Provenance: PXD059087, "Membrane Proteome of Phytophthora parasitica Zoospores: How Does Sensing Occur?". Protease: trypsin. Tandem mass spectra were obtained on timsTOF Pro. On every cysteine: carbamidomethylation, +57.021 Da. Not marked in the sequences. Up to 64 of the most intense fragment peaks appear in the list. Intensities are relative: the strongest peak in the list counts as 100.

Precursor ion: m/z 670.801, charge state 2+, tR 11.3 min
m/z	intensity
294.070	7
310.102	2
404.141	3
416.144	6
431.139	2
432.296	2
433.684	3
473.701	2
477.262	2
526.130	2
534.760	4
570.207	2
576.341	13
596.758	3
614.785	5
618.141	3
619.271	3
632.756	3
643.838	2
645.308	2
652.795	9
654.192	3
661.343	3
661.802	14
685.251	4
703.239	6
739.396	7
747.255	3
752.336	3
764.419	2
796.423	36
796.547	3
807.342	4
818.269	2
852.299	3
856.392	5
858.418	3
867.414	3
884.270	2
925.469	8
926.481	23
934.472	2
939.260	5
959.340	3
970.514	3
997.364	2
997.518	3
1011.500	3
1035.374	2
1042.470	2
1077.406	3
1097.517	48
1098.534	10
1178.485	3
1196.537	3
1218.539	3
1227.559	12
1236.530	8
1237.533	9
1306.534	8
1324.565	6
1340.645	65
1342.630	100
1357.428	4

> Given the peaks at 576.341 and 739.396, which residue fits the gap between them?
Observed 163.055, residue mass 163.063, matched to tyrosine (Y).

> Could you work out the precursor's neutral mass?
Mass (neutral) 1339.587 Da, computed as (m/z − 1.00728) × 2.

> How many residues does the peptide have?
13 residues long.

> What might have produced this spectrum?
NEGDEGYSGSVVK
Confidence in the match: 99%

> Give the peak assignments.
416.144,b4
576.341,y6
661.802,parent-H2O++
739.396,y7
747.255,b7-H2O
796.423,y8
852.299,b8
925.469,y9
1077.406,b11-H2O
1097.517,y11